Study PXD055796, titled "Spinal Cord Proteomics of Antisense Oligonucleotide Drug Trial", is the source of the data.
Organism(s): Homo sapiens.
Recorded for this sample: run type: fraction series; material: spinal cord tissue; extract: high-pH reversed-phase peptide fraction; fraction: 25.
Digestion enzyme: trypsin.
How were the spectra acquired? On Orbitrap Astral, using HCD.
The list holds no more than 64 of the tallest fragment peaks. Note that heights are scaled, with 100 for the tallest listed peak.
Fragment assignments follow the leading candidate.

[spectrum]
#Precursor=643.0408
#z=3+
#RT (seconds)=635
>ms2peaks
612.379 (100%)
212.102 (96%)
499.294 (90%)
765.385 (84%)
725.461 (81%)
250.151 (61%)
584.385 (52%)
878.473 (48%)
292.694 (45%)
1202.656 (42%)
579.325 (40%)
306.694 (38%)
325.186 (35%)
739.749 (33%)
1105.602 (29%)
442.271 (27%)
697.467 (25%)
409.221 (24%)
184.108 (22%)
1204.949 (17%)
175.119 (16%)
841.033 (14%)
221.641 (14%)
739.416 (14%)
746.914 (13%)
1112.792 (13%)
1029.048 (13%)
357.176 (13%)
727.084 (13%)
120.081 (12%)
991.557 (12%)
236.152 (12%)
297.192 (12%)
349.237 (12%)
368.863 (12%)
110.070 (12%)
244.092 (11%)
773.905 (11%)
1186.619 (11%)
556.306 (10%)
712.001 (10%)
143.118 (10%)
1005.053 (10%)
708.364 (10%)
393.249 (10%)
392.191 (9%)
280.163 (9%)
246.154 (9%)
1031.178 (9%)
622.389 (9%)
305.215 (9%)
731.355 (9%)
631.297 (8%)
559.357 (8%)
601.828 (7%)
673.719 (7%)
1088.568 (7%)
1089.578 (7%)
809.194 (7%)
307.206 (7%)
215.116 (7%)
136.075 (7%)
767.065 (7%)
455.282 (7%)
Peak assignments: 175.119 y1 | 246.154 y2 | 409.221 y3 | 579.325 y5 | 708.364 y6 | 765.385 y7 | 878.473 y8 | 991.557 y9 | 1105.602 y10 | 1202.656 y11 | 601.828 y11++ | 442.271 b1 | 221.641 b1++ | 499.294 b2 | 250.151 b2++ | 612.379 b3 | 306.694 b3++ | 725.461 b4 | 392.191 y3-NH3 | 1088.568 y10-NH3 | 584.385 a3 | 697.467 a4 | 184.108 PN-CO internal | 212.102 PN internal | 244.092 GEG internal | 325.186 IPN internal | 357.176 LGEG internal | 110.070 immonium H | 136.075 immonium Y | 305.215 whole tag | 1089.578 y10-NH3 isotope
Rank 1: (+304.21)-HGLIPNLLGEGIYAR
Assignment confidence: firm, 99%
Modified residues: a TMTpro tag on the N-terminus
Molecular formula: C82[13C]7H144N22[15N]2O23
Calculated mass: 1926.1012 Da
Precursor error: -0.3 ppm
Explained intensity: 72%
Bond coverage: 13 of 14
Observed mass: 1926.101 Da